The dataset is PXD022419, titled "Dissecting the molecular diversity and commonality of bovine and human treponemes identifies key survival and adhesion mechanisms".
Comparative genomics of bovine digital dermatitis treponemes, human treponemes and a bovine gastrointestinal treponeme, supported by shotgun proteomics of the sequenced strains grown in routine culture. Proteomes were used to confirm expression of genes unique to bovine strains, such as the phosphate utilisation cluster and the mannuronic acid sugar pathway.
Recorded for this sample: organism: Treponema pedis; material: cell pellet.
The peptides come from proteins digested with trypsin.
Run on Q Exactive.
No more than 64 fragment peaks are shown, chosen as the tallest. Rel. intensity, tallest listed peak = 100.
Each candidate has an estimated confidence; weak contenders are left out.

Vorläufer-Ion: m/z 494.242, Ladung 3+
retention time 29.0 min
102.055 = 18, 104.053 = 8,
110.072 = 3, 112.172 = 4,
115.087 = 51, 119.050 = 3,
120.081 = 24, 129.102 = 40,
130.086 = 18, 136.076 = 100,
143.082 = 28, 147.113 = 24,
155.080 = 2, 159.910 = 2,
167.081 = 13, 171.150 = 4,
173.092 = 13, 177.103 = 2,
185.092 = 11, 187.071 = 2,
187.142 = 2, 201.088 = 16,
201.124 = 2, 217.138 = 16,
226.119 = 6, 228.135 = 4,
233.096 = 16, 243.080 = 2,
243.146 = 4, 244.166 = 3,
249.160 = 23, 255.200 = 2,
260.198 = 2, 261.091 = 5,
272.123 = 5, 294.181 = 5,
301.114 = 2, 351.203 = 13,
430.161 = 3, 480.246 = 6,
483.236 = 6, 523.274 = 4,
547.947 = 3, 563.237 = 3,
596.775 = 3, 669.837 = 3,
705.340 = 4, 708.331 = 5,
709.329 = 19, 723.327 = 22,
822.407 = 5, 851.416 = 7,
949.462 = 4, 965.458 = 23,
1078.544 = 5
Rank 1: AAEMLNKNEEGFK
Assignment confidence: almost certain
Mods: none
Elemental formula: C63H101N17O22S
Monoisotopic mass: 1479.7028 Da
Order not shown by the fragments: N8-E9
Labelled peaks: 147.113 [y1], 294.181 [y2], 351.203 [y3], 480.246 [y4], 723.327 [y6], 851.416 [y7], 965.458 [y8], 483.236 [y8 2+], 1078.544 [y9], 705.340 [y12 2+], 143.082 [b2], 272.123 [b3], 129.102 [y1-H2O], 130.086 [y1-NH3], 596.775 [y10-NH3 2+], 115.087 [a2], 173.092 [AE-CO internal], 187.071 [EG internal], 201.088 [AE internal], 228.135 [LN internal], 233.096 [EM-CO internal], 243.080 [EM-H2O internal], 243.146 [NK internal], 261.091 [EM internal], 102.055 [imm. E], 104.053 [imm. M], 120.081 [imm. F]